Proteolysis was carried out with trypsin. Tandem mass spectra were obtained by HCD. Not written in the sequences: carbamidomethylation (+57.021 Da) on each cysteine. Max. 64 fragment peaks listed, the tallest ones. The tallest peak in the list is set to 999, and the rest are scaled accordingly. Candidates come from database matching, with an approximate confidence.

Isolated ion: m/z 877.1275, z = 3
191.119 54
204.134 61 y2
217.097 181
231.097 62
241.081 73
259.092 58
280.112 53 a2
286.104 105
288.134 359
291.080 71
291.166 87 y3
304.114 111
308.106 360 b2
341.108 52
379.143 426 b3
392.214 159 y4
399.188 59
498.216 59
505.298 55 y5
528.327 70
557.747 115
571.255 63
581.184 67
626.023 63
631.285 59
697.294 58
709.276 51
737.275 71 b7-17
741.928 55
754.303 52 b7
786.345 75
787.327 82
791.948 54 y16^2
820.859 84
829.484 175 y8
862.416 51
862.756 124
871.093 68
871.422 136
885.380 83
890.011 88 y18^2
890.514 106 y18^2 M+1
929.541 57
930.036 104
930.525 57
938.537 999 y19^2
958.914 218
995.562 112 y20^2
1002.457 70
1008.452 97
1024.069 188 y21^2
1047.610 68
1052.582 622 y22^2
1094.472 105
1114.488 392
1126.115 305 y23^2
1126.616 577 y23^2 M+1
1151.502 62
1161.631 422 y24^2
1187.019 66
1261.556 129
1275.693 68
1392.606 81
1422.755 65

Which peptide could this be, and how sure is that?
FCAFGGNPPVTGPRSALAPNLLTSGK
Confidence: 99%

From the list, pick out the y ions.
y2, y3, y4, y5, y8, y16, y18, y19, y20, y21, y22, y23 and y24.

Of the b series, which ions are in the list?
b2, b3 and b7.

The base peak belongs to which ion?
The peak at m/z 938.537 is the ion y19^2, which here means the last 19 residues (PPVTGPRSALAPNLLTSGK), charge 2+.